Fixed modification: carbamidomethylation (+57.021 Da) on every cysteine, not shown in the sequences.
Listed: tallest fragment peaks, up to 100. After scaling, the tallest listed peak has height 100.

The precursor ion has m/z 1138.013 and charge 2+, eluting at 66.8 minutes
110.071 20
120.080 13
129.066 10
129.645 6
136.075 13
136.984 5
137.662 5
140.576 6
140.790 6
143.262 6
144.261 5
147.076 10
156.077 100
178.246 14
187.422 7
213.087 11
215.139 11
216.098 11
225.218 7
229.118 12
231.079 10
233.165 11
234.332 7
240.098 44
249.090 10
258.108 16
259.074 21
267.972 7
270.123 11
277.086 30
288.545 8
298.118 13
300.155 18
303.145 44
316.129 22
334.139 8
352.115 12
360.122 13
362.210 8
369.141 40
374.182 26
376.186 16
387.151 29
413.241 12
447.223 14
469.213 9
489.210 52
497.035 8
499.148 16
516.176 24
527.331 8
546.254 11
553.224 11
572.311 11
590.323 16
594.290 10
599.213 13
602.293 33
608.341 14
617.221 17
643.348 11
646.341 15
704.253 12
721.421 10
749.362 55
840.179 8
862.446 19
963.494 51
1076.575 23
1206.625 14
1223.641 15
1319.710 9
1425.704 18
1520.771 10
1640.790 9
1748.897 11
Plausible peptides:
#1 EQEM[Oxidation]TSQSDFITLFIDAFH: 0.99
Elemental formula: C101H147N23O35S | Theoretical neutral mass: 2274.0151 Da | Share of listed intensity explained: 65% | Bond coverage: 14 of 18 | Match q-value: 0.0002 | Peptide ends: one end was not made by the enzyme | Stretches of unproven order: E1-Q2, M4-T5, S6-Q7, S8-D9
Fragment matches: imm H (110.071), imm F (120.080), y1+ (156.077), internal IT (215.139), internal SQ (216.098), internal ID (229.118), internal M[Oxidation]T-H2O (231.079), b2-H2O+ (240.098), internal M[Oxidation]T (249.090), b2+ (258.108), internal EM[Oxidation]-H2O (259.074), internal EM[Oxidation] (277.086), internal IDA (300.155), y2+ (303.145), internal DAF (334.139), internal FIT (362.210), b3-H2O+ (369.141), y3+ (374.182), internal DFI (376.186), b3+ (387.151), internal FIDA (447.223), y4+ (489.210), b4-H2O+ (516.176), y5+ (602.293), b5-H2O+ (617.221), b6-H2O+ (704.253), y6+ (749.362), y7+ (862.446), y8+ (963.494), y9+ (1076.575), y10+ (1223.641), y12+ (1425.704), y14+ (1640.790)

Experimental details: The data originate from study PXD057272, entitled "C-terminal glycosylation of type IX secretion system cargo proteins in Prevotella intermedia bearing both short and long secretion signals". Species of origin: Prevotella intermedia ATCC 25611 = DSM 20706. Sample conditions: strain: ATCC 25611; medium: brain-heart infusion and tryptic soy broth with hemin, vitamin K and cysteine; time: 24 h growth. The digest was prepared with trypsin. Spectrometer: Orbitrap Fusion Lumos.